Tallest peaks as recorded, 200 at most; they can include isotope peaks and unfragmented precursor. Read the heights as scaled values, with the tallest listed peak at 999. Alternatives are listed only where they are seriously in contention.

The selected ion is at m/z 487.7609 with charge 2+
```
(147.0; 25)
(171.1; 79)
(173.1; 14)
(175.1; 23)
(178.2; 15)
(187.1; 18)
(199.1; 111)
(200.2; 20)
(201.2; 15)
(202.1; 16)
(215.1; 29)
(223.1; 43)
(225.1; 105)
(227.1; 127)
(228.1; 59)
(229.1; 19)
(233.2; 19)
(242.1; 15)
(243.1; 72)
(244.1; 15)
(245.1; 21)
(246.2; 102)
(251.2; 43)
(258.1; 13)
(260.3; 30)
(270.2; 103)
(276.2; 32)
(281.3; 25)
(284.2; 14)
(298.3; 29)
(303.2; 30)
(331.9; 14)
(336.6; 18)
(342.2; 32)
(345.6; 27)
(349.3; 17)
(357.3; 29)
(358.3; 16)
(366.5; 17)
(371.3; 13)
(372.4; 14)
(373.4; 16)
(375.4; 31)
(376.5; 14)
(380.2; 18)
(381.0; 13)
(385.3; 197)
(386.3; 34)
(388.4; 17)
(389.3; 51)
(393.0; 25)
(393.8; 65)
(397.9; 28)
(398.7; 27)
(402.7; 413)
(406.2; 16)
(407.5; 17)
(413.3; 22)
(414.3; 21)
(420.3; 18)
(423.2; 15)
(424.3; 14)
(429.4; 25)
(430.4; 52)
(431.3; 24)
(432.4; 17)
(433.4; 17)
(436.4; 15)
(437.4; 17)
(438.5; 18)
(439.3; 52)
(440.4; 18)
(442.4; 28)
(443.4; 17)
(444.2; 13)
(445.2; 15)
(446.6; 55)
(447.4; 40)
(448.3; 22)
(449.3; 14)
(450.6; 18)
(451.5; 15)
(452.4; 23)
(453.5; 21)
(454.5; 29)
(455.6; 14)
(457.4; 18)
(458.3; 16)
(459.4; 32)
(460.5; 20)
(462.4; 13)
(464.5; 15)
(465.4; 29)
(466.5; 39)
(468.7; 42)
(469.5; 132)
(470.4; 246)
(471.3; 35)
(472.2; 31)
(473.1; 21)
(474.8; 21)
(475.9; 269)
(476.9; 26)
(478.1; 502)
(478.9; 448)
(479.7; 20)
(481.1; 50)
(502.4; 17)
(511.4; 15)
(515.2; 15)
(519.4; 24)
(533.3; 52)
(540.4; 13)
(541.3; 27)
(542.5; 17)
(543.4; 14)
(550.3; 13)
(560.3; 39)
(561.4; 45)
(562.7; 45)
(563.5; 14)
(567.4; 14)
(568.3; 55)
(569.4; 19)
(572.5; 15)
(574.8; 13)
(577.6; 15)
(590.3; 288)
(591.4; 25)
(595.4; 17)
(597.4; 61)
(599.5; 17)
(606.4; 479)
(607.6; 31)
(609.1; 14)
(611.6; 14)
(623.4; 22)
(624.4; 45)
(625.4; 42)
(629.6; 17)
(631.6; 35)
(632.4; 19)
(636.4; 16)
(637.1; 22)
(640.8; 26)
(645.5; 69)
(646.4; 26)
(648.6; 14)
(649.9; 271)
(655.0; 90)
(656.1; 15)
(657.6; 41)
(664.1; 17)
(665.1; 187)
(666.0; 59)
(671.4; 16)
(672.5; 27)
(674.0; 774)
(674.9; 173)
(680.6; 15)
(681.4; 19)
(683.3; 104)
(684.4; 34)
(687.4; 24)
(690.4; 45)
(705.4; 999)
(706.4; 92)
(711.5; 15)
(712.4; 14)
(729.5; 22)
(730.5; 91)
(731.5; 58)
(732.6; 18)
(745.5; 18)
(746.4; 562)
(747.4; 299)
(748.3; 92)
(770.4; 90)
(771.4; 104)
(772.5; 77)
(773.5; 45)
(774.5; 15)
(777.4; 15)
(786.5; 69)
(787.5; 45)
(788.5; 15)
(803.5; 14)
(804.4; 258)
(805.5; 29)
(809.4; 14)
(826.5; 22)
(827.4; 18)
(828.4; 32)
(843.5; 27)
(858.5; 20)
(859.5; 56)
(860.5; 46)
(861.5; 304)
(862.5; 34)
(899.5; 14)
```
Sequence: IGVN[Deamidated]GGSLEK (confidence 0.99)
Modified residues: deamidation on N4; Molecular formula: C41H71N11O16; Calculated monoisotopic mass: 973.5080 Da; Matched intensity: 25%; Protein match: 4-hydroxy-3-methylbut-2-en-1-yl diphosphate synthase (flavodoxin) (ispG, Q185R7); Observed mass: 973.507 Da; Order not fixed by the main ion series: G5-S7
Peak annotations: 705.4 y7, 402.7 y8²⁺, 861.5 y9, 590.3 y6, 804.4 y8, 385.3 b4, 270.2 b3, 706.4 y7 isotope, 171.1 b2, 568.3 b7-H2O, 389.3 y3, 386.3 b4 isotope, 862.5 y9 isotope, 276.2 y2, 828.4 b9, 805.5 y8 isotope, 591.4 y6 isotope, 687.4 y7-H2O, 569.4 b7-H2O isotope

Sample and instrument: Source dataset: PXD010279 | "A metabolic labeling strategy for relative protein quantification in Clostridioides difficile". Sample: Clostridioides difficile 630. The study establishes 15N metabolic labeling for relative protein quantification in Clostridioides difficile 630Δerm. Cytosolic proteomes of cells grown in complex medium (BHI) and two minimal media (CDMM, CDCM), harvested in late exponential and early stationary phase in biological triplicates, were spiked with a 15N-labelled heavy standard and compared with label-free quantification (NSAF, LFQ). Sample conditions: strain: 630Δerm; material: cells; extract: cytosolic protein fraction; medium: brain heart infusion (BHI) complex medium; time: late exponential phase; internal standard: 15N-labelled cells grown on 15N-CDCM. The enzyme used for digestion was trypsin. Precursors were fragmented using CID; instrument: LTQ Orbitrap Velos. Fragment masses are of low resolution, good to about 0.5 m/z.